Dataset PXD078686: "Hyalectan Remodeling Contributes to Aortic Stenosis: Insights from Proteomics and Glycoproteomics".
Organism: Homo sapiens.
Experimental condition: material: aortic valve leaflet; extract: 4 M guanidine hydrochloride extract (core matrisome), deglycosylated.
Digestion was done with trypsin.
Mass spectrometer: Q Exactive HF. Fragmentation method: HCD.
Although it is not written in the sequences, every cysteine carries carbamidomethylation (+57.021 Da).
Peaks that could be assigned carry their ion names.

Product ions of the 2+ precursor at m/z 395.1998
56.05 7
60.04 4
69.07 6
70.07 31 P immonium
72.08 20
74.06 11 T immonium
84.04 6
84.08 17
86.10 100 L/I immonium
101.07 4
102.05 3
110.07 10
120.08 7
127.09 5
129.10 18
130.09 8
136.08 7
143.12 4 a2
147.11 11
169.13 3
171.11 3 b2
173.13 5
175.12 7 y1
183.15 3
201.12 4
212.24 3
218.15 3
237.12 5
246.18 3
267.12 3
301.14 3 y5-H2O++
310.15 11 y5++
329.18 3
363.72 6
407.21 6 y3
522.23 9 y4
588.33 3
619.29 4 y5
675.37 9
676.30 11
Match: IGPDTMR (75%)
Precursor neutral mass: 788.385 Da